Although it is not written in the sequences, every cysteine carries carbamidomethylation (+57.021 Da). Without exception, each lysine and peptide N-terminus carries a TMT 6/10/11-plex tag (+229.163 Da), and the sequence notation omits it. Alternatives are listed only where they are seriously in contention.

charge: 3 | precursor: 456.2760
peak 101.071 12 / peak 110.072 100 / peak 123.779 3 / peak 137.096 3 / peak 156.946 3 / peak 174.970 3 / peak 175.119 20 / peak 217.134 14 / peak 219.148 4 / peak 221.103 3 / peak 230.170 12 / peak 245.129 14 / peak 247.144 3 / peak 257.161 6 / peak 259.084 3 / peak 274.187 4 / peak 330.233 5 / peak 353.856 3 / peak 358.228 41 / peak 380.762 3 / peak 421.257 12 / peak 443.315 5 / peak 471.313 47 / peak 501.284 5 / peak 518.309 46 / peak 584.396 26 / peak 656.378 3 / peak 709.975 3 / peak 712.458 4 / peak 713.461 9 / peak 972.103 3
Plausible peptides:
#1 QLLQHPFVR [near certain]
Modifications: only the fixed ones | Explained intensity: 90% | Bond coverage: 8 of 8 | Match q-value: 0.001 | Observed mass: 1365.806 Da | Peptide ends: one end was not made by the enzyme | Order not shown by the fragments: none
Annotated peaks: immonium H (110.072), b2 (471.313), y4 (518.309), b1 (358.228), b3 (584.396), y1 (175.119), internal-PF-CO (217.134), internal-PF (245.129), y3 (421.257), intact tag (230.170), immonium Q (101.071), y2-NH3 (257.161), a2 (443.315), y4-NH3 (501.284), a1 (330.233), b4 (712.458), y2 (274.187), internal-FV-CO (219.148), internal-FV (247.144)

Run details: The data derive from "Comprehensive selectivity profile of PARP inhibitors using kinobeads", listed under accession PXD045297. The sample derives from Homo sapiens. Lysate mix (HEK293, K-562, placenta, HepG2) incubated with kinobeads and inhibitor dose series (30 uM start, 5-fold dilution); TMT labelled, no offline fractionation, Orbitrap LC-MS/MS. Digest: trypsin.